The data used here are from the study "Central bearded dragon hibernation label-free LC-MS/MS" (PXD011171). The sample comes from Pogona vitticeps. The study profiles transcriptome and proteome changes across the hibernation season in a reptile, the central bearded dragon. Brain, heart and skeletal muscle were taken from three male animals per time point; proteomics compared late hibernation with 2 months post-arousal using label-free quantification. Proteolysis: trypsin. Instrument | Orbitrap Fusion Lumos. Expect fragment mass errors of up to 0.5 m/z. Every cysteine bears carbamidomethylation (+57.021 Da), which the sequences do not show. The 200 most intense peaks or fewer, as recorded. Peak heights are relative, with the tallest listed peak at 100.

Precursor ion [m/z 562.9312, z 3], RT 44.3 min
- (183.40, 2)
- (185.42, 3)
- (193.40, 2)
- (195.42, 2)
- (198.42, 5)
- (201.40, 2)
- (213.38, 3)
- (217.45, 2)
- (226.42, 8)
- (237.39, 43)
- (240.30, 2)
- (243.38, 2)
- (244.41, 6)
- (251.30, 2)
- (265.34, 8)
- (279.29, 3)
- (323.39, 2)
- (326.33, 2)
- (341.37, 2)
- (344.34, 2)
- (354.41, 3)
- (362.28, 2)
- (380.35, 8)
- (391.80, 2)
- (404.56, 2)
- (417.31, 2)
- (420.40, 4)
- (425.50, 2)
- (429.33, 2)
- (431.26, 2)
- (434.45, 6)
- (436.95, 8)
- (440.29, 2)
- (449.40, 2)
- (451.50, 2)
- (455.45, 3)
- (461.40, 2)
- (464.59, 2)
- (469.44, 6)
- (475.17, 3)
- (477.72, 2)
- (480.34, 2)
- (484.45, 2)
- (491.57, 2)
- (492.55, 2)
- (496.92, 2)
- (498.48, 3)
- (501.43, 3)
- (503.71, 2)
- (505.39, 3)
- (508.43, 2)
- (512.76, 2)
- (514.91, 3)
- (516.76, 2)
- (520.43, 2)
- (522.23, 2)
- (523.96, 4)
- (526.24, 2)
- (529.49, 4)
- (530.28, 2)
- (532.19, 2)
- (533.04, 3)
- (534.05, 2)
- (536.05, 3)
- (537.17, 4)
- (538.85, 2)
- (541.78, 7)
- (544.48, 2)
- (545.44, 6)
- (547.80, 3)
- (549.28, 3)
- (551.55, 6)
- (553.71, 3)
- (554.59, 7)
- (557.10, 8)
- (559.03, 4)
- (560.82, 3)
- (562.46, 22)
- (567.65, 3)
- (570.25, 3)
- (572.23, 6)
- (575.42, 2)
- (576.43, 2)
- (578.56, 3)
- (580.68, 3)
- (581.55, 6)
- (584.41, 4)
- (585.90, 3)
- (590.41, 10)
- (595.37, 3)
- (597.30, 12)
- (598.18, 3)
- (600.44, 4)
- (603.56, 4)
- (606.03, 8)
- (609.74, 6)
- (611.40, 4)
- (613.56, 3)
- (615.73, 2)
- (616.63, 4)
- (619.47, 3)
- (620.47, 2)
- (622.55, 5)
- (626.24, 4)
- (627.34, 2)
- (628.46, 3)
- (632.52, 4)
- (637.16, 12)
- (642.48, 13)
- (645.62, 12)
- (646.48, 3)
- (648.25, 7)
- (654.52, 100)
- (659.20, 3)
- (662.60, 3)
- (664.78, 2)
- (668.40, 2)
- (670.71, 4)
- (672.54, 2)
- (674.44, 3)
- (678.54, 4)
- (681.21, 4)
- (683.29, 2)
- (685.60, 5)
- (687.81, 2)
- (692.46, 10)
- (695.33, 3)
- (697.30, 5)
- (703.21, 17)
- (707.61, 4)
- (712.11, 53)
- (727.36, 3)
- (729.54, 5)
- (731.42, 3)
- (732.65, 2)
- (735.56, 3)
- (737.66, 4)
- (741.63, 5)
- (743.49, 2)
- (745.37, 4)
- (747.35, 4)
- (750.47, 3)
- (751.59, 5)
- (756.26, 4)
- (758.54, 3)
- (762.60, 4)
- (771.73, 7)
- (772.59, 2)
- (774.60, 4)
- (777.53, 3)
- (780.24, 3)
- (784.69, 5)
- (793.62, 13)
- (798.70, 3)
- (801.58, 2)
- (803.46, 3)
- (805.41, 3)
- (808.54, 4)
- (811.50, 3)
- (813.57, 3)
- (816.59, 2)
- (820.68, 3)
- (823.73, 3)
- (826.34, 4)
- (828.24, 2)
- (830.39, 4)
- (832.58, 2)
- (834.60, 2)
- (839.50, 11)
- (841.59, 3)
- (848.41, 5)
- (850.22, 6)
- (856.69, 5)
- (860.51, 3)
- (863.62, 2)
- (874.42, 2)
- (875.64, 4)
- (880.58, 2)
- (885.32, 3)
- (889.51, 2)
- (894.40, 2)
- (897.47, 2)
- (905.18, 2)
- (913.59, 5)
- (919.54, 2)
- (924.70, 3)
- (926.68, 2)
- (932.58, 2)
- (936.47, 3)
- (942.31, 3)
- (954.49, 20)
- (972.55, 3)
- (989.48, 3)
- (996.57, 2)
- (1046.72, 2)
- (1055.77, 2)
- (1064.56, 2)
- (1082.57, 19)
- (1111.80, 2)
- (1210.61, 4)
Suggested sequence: TYDPQKDFEEMRK
How sure: 99%
Modifications: none; Chemical formula: C73H111N19O25S; Error: -0.1 ppm; Cleavages seen: 8 of 12; Source protein: Cytochrome c oxidase subunit 6C (COX6C, A0ABM5GCA5); Precursor neutral mass: 1685.772 Da; Residues the ladder does not order: E9-K13
Peaks accounted for: 237.39 [a2] | 265.34 [b2] | 436.95 [y10 3+] | 557.10 [p-H2O 3+] | 606.03 [y9 2+] | 645.62 [y10-H2O 2+] | 654.52 [y10 2+] | 692.46 [y5] | 712.11 [y11 2+] | 793.62 [y12 2+] | 839.50 [y6] | 954.49 [y7] | 1082.57 [y8]